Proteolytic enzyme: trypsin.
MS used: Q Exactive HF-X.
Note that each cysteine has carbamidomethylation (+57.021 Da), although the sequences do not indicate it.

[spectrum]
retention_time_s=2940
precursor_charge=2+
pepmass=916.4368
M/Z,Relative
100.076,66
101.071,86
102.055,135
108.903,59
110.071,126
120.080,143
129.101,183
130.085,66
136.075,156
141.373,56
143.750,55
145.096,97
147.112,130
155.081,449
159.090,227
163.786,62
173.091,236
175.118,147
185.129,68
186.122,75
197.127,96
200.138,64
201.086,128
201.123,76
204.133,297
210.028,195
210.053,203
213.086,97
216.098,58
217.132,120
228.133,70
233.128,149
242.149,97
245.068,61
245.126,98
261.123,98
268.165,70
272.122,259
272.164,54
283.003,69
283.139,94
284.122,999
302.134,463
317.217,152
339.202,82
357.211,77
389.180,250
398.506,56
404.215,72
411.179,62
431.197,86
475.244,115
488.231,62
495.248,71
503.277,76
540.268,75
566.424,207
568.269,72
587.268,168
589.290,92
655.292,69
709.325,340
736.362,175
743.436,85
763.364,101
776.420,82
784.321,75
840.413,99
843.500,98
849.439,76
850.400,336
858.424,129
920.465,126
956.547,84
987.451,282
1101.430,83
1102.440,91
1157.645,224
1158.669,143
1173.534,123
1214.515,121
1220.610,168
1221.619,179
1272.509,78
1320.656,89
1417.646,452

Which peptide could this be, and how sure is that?
ATEIPFWHSMEGELGK (firm, 99%)

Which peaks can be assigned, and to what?
Imm-E 102.055
Imm-H 110.071
Imm-F 120.080
y1-H2O 129.101
y1-NH3 130.085
a2 145.096
y1 147.112
b2-H2O 155.081
Imm-W 159.090
b2 173.091
y2-H2O 186.122
y2 204.133
internal PF-CO 217.132
internal PF 245.126
b3-H2O 284.122
b3 302.134
y3 317.217
internal WHS 411.179
y5 503.277
y10²⁺ 587.268
internal PFWHS 655.292
y12²⁺ 709.325
y7 763.364
y8 850.400
y9 987.451
y10 1173.534
y12 1417.646

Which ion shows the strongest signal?
The ion observed at m/z 284.122 is b3-H2O. It represents the first 3 residues (ATE), charge 1+ after loss of water.

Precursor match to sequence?
The error is -1.1 ppm relative to the theoretical m/z of 916.4378.

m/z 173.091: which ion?
At m/z 173.091 the ion is b2, which denotes the first 2 residues (AT), charge 1+.

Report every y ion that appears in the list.
y1, y2, y3, y5, y7, y8, y9, y10 and y12.